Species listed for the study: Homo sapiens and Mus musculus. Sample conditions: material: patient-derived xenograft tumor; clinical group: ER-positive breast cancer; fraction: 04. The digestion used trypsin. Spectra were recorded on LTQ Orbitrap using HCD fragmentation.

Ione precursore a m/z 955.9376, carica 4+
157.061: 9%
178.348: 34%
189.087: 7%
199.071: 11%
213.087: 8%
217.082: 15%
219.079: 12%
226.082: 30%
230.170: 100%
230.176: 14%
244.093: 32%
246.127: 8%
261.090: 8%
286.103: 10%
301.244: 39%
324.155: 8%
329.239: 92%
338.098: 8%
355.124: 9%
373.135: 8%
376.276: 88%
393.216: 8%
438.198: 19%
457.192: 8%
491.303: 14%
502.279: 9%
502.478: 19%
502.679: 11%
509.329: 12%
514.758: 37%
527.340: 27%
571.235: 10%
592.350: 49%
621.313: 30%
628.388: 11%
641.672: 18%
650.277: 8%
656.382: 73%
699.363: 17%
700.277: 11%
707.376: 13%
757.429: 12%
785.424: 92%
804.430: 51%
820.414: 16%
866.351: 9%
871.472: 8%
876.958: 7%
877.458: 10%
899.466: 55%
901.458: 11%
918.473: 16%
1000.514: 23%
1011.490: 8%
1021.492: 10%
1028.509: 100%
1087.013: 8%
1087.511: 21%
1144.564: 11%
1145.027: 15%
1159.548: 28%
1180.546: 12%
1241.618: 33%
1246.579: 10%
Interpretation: (tmt)-VPTEENEMSSEADMEC(cam)LNQRPPENPDTDK(tmt), probability 99%
Elemental formula: C150[13C]8H252N40[15N]2O61S3 | Calculated monoisotopic mass: 3819.7279 Da | Mass error: -1.7 ppm | Share of listed intensity explained: 83% | Source protein: Heat shock protein 105 kDa (HSPH1, Q92598) | Location: 501-529 | Protein's organism: Homo sapiens | Precursor neutral mass: 3819.721 Da | Order not shown by the fragments: P2-T3, S10-D13, E15-C16, N18-Q19, P22-E23
Peak assignments:
- 230.17: whole tag
- 1028.51: b7
- 329.24: b1
- 785.42: b5
- 376.28: y1
- 656.38: b4
- 899.47: b6
- 804.43: y5
- 592.35: y3
- 301.24: a1
- 1241.62: y9
- 244.09: int(EN)
- 226.08: int(EN-H2O)
- 621.31: y9++
- 1159.55: b8
- 527.34: b3
- 1000.51: a7
- 438.20: int(PPEN)
- 699.36: y10++
- 820.41: y12++
- 918.47: y6
- 217.08: int(SE)
- 491.30: y2
- 707.38: y4
- 509.33: b3-H2O
- 757.43: a5
- 219.08: int(MS)
- 199.07: int(SE-H2O)
- 1144.56: y8
- 700.28: int(PTEENE)
- 628.39: a4
- 877.46: y13++ iso1
- 1021.49: y15++
- 1246.58: b9
- 571.24: int(PTEEN)
- 355.12: int(EEN-H2O)
- 871.47: a6
- 1011.49: b7-NH3
- 457.19: int(PTEE)
- 373.14: int(EEN)
- 261.09: int(EM)
- 1087.01: y16++
- 324.16: int(PPE)
- 213.09: int(PD)
- 650.28: int(PPENPD)
- 189.09: int(SE-CO)
- 876.96: y13++